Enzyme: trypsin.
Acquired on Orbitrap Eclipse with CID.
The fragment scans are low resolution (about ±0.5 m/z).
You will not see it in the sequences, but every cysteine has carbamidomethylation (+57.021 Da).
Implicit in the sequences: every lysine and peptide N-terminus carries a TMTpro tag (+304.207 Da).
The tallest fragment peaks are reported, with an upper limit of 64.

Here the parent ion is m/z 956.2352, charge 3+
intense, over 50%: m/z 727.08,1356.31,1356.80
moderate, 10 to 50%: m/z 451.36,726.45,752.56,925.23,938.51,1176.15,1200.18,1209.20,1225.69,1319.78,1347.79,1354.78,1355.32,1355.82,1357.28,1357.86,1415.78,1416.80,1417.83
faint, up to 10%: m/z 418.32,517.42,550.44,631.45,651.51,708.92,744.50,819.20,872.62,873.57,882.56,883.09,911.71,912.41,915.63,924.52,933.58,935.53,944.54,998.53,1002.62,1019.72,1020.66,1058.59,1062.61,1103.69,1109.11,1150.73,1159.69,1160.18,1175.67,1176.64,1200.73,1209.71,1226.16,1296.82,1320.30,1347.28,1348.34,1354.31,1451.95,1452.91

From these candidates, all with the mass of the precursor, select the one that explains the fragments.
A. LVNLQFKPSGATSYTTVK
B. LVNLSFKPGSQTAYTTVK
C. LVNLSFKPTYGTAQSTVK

A: LVNLQFKPSGATSYTTVK.

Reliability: high, 99%
Fragment matches: [(418.32, "b1"), (451.36, "y1"), (517.42, "b2"), (550.44, "y2"), (631.45, "b3"), (651.51, "y3"), (726.45, "b7++ or b4-H2O"), (744.50, "b4"), (752.56, "y4"), (872.62, "b5"), (882.56, "b11++"), (915.63, "y5"), (1019.72, "b6"), (1020.66, "b6 M+1"), (1103.69, "y7"), (1109.11, "b15++"), (1176.15, "y16++"), (1200.18, "b17-NH3++ or b17-H2O++"), (1225.69, "y17++"), (1415.78, "y11"), (1416.80, "y11 M+1"), (1451.95, "b7"), (1452.91, "b7 M+1")]